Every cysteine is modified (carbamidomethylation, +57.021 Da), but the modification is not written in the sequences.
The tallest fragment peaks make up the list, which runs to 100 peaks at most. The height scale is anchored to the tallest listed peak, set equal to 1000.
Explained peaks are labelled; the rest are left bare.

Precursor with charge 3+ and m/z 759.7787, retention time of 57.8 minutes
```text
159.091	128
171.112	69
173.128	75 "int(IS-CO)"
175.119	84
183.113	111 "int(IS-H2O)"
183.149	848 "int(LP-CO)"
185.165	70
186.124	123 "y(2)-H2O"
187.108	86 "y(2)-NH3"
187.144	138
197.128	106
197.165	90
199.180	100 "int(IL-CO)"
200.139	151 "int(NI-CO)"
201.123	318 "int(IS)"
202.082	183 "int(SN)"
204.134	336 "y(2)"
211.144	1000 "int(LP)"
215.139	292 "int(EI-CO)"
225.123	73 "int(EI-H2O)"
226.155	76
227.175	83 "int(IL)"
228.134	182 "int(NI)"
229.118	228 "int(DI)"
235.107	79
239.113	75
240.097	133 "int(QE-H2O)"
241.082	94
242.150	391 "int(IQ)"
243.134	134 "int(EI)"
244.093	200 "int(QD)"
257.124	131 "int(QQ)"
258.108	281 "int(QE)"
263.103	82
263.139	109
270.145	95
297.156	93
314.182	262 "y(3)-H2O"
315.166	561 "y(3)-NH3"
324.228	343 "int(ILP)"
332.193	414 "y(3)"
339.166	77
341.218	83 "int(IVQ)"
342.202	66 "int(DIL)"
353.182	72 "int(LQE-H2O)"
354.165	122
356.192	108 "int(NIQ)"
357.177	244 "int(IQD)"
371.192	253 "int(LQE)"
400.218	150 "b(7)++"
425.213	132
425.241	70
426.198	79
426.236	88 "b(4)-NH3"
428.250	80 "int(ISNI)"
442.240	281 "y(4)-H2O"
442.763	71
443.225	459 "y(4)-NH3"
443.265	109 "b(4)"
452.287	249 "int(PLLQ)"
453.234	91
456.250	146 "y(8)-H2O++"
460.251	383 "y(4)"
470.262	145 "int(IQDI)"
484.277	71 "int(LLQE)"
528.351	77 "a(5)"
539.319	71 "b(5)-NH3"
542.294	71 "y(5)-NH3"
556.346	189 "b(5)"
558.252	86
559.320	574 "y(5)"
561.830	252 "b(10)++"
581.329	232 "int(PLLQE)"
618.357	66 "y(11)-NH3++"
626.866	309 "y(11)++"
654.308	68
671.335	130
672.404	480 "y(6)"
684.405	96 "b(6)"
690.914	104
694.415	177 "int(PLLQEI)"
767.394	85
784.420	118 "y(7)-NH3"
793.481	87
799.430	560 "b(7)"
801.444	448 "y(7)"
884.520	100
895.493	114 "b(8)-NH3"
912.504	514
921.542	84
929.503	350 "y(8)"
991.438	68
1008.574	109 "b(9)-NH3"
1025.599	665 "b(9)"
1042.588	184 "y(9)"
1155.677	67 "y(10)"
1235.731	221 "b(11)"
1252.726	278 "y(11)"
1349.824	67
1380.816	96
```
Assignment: KISNIQDILPLLQEIVQQGK
Assignment confidence: 0.99
Elemental formula: C102H177N27O31
Error: +1.7 ppm
Bond coverage: 14 of 19
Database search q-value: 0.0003
Order taken from the database: K1-N4, G19-K20

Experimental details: The protein sample was treated with trypsin for digestion. The measurements used Q Exactive as the mass spectrometer and HCD for fragmentation.